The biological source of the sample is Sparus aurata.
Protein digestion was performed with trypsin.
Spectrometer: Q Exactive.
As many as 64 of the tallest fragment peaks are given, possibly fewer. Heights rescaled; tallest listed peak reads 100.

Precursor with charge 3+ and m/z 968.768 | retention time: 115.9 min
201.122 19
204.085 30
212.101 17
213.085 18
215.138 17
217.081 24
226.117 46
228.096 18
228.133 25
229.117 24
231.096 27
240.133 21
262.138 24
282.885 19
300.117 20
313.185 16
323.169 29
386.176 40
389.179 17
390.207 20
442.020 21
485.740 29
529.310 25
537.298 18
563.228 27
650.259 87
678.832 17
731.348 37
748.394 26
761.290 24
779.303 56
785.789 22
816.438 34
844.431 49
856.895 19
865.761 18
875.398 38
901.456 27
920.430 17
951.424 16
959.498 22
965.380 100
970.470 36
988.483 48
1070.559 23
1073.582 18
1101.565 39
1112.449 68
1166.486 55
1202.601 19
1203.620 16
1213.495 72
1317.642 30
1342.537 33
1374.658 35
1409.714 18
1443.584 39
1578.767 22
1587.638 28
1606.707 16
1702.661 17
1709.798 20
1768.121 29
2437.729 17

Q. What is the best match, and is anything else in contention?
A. TSSRPAMIGSLTDGSTETFWESGDEDK
Chance of being right: 0.99

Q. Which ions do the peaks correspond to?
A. 201.12 is internal SL; 213.09 is internal TE-18; 215.14 is internal LT; 217.08 is internal TD; 231.10 is internal TE; 262.14 is y2; 485.74 is b10-18^2; 563.23 is y5; 650.26 is y6; 678.83 is b14-18^2; 731.35 is b7; 761.29 is y7-18; 779.30 is y7; 816.44 is a8; 844.43 is b8; 901.46 is b9; 965.38 is y8; 988.48 is b10; 1101.57 is b11; 1112.45 is y9; 1213.50 is y10; 1317.64 is b13; 1342.54 is y11; 1374.66 is b14; 1443.58 is y12; 1587.64 is y14; 1702.66 is y15

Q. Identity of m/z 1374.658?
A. The annotation at m/z 1374.658 is b14, which stands for the first 14 residues (TSSRPAMIGSLTDG), charge 1+.

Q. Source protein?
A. E3 ubiquitin-protein ligase MYCBP2 (MYCBP2, A0A671UVU0), residues 3663 to 3689.

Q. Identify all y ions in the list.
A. y2, y5, y6, y7, y8, y9, y10, y11, y12, y14 and y15.